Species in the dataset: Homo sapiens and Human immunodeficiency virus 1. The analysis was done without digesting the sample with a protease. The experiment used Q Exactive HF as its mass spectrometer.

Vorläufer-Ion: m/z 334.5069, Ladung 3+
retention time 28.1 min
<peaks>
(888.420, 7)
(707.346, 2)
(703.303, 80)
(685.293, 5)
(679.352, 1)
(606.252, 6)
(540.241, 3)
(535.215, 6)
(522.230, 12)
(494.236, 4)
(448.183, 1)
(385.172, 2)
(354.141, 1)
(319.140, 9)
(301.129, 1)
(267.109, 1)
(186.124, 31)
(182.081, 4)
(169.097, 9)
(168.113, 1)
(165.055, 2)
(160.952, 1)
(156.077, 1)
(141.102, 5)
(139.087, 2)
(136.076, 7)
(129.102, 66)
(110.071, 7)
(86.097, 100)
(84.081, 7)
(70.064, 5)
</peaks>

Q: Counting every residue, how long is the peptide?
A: Residues: 9.

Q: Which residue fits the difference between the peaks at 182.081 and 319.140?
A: It works out to 137.059, which fits histidine (H) (residue mass 137.059).

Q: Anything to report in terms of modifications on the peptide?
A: No, there is none to report.

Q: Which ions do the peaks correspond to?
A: immonium P = 70.064; immonium K-NH3 = 84.081; immonium L/I = 86.097; immonium H = 110.071; immonium Y = 136.076; b3-H2O^2+ = 141.102; PA internal = 169.097; y1 = 182.081; GK internal = 186.124; EH internal = 267.109; y2-H2O = 301.129; y2 = 319.140; SEH internal = 354.141; PASE internal = 385.172; y3 = 448.183; PASEH internal = 522.230; y4 = 535.215; y5 = 606.252; y6-H2O = 685.293; y6 = 703.303; y8 = 888.420

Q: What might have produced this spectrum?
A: IGKPASEHY (near certain)

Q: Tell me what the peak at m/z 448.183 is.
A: Assignment for m/z 448.183: y3, i.e. the last 3 residues (EHY), charge 1+.